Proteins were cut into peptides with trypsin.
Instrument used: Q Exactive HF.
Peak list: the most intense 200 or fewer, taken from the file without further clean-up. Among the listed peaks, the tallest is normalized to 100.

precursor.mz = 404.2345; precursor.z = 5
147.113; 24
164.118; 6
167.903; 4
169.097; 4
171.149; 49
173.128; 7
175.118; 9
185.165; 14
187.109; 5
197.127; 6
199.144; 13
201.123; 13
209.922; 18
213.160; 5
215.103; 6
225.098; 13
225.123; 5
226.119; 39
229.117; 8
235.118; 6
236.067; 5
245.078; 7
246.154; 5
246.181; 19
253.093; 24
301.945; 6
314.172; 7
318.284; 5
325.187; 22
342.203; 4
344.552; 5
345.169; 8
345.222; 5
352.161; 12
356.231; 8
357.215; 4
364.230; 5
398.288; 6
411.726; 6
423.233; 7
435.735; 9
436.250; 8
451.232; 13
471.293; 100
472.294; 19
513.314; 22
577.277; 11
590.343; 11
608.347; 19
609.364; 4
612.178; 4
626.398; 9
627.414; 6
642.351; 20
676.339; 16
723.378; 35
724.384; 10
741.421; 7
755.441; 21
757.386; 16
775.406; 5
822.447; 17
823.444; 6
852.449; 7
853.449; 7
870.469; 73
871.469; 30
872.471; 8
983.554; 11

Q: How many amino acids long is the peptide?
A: 17 residues.

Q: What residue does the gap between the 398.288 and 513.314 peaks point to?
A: The residue matching the gap of 115.026 is aspartate (D), residue mass 115.027.

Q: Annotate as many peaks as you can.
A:
147.113  y1
171.149  internal VV-CO
185.165  internal IV-CO
187.109  internal VD-CO
199.144  internal VV
201.123  internal LD-CO
213.160  internal IV
215.103  internal VD
225.098  internal DH-CO
226.119  internal PQ
229.117  internal LD
235.118  internal HP
245.078  internal DE
246.181  y2
253.093  internal DH
314.172  internal VVD
325.187  internal PQV
342.203  internal LDL
352.161  internal VDH
356.231  y3-H2O
357.215  y3-NH3
398.288  b3
411.726  y7^2+
435.735  b7^2+
451.232  internal VVDH
471.293  y4
472.294  y4 iso1
513.314  b4
608.347  y5
642.351  b5
723.378  y6
724.384  y6 iso1
755.441  b6
822.447  y7
823.444  y7 iso1
852.449  b7-H2O
853.449  b7-H2O iso1
870.469  b7
871.469  b7 iso1
872.471  b7 iso2
983.554  b8

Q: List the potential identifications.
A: RKLDELDLIVVDHPQVK
Conf.: firm

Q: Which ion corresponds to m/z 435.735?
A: Assignment for m/z 435.735: b7^2+, i.e. the first 7 residues (RKLDELD), charge 2+.

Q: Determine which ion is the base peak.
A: m/z 471.293: y4, the last 4 residues (PQVK), charge 1+.